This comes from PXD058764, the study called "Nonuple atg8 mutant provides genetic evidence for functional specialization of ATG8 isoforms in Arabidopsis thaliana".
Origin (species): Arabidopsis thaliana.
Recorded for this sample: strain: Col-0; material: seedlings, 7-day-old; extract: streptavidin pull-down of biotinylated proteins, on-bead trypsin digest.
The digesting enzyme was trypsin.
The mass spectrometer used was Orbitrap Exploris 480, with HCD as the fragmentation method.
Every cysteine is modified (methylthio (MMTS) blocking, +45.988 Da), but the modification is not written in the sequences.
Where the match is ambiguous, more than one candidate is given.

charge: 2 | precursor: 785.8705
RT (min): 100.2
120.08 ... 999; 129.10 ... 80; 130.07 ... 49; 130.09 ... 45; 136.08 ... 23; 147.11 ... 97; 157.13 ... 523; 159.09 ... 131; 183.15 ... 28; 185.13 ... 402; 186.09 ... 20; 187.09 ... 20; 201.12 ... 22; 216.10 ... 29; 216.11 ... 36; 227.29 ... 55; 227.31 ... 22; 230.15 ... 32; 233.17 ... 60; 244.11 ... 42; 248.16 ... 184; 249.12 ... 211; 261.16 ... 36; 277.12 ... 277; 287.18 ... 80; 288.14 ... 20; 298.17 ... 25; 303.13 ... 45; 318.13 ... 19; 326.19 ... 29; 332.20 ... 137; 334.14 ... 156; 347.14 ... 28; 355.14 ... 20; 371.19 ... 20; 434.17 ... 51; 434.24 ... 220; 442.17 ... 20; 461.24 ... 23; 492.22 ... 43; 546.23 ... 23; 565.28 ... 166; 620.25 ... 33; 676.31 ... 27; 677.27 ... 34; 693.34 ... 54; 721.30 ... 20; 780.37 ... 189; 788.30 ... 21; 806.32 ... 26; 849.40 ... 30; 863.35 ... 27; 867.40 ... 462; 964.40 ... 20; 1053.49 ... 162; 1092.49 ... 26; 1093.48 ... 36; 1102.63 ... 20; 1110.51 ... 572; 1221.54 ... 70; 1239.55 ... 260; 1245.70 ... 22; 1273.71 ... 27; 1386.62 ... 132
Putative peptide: ALFEGWSSQMWTK (confidence 0.99)
Mass error: -1.4 ppm | Bond coverage: 11 of 12 | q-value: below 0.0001 | Measured neutral mass: 1569.726 Da | Order not shown by the fragments: A1-L2
Ions assigned:
120.08 → Imm-F
129.10 → y(1)-H2O
130.09 → y(1)-NH3
147.11 → y(1)
157.13 → a(2)
159.09 → Imm-W
185.13 → b(2)
216.10 → SQ internal
216.11 → GW-CO internal
230.15 → y(2)-H2O
233.17 → LF-CO internal
244.11 → GW internal
248.16 → y(2)
249.12 → FE-CO internal
261.16 → LF internal
277.12 → FE internal
288.14 → WT internal
303.13 → SSQ internal
318.13 → MW internal
332.20 → b(3)
334.14 → FEG internal
347.14 → SQM internal
434.17 → SSQM internal
434.24 → y(3)
461.24 → b(4)
565.28 → y(4)
676.31 → y(5)-NH3
693.34 → y(5)
780.37 → y(6)
849.40 → y(7)-H2O
867.40 → y(7)
1053.49 → y(8)
1092.49 → y(9)-H2O
1093.48 → y(9)-NH3
1110.51 → y(9)
1221.54 → y(10)-H2O
1239.55 → y(10)
1386.62 → y(11)